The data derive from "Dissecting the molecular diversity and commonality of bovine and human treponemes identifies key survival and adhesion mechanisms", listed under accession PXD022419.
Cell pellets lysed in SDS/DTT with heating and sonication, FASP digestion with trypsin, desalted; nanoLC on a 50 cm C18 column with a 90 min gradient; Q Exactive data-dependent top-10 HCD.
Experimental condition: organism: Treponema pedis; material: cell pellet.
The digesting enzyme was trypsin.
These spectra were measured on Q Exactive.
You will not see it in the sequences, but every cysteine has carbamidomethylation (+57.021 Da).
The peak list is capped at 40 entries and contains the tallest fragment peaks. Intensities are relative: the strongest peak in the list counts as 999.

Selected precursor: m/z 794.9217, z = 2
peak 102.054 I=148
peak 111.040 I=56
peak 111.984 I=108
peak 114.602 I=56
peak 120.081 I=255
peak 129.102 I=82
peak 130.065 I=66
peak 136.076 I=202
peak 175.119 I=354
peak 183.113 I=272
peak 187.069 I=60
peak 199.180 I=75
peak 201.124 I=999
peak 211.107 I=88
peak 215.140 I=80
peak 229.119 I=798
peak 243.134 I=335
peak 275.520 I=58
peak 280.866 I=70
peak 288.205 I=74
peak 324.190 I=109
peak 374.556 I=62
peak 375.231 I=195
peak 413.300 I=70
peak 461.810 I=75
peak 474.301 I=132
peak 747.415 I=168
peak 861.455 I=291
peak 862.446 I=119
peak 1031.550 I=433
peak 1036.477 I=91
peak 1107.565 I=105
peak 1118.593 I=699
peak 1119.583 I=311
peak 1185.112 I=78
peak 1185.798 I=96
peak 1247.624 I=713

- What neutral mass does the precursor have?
  Neutral mass: 1587.829 Da; formula: (m/z − 1.00728) × 2.

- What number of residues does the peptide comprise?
  Residues: 14.

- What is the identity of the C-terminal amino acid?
  Residue: arginine (R).

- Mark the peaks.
  * 175.119 = y1 +R
* 288.205 = y2 +L
* 375.231 = y3 +S
* 474.301 = y4 +V
* 747.415 = y6 +SW
* 861.455 = y7 +N
* 1031.550 = y9 +GL
* 1118.593 = y10 +S
* 1247.624 = y11 +E
* 229.119 = b2 +EV
* 211.107 = b2-H2O
* 324.190 = b3-H2O
* 102.054 = a1
* 201.124 = a2
* 215.140 = internal IE-CO
* 243.134 = internal IE

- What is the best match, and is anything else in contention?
  EVIESGLNSWVSLR (near certain, 99%)

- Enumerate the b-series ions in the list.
  b2.

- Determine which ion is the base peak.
  The peak at m/z 201.124 is assigned to a2, which represents the first 2 residues (EV), charge 1+, minus CO.

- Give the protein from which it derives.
  NAD-dependent epimerase/dehydratase domain-containing protein (TPE_1111, S5ZM07, Treponema pedis), residues 165 to 178.